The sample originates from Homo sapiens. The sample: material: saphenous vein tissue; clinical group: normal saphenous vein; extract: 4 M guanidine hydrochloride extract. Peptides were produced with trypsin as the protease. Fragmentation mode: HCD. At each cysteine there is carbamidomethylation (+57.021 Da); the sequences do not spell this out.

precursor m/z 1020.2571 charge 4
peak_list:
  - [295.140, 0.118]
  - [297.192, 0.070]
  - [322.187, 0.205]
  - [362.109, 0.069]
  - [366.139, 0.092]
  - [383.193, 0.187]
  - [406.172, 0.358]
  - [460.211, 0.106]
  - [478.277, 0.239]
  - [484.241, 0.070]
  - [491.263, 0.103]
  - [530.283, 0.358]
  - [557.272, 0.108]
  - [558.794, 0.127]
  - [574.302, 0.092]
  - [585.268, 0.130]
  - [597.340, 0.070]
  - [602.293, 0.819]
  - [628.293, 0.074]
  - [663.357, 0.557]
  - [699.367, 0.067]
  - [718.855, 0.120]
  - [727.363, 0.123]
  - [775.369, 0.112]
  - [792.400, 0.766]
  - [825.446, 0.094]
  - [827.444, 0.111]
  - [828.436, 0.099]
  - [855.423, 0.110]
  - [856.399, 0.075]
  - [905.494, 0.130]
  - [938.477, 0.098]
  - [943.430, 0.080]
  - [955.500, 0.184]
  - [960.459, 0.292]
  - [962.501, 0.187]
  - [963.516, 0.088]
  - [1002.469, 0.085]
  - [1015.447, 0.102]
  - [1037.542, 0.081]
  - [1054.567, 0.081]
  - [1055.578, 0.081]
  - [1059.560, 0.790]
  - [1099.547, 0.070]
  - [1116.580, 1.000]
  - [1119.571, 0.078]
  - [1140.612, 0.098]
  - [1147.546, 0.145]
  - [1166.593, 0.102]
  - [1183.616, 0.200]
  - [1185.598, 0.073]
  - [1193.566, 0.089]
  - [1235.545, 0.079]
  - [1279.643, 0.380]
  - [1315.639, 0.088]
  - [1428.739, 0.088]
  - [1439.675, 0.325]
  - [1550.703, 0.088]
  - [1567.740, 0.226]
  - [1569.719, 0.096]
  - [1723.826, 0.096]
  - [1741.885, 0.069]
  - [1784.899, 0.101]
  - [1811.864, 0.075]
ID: YGGQPVPNFPSK(carb)LQVEPAVDTSGVQCYGPGIEGQGVFR - probable
Mods: carbamylation on K12 | Matched intensity: 71% | Bonds covered: 18 of 37 | Source protein: Filamin-A (FLNA, P21333) | Position in protein: 1235-1272 | Organism: Homo sapiens | Observed mass: 4076.999 Da
Explained peaks: 1116.580 -> y11, 602.293 -> b6, 1059.560 -> y10, 792.400 -> y7, 663.357 -> y6, 1279.643 -> y12, 406.172 -> b4, 530.283 -> y10^2, 1439.675 -> y13, 960.459 -> b9, 478.277 -> y4, 1567.740 -> y14, 322.187 -> y2, 962.501 -> y9, 383.193 -> int PAVD, 1147.546 -> y22^2, 585.268 -> b6-NH3, 558.794 -> y11^2, 775.369 -> y7-NH3, 1784.899 -> b16, 828.436 -> b15^2, 1723.826 -> y16, 574.302 -> a6, 1428.739 -> b13, 1315.639 -> b12, 1550.703 -> y14-NH3, 943.430 -> b9-NH3, 484.241 -> int PAVDT, 1099.547 -> y11-NH3, 597.340 -> int PSK(carb)LQ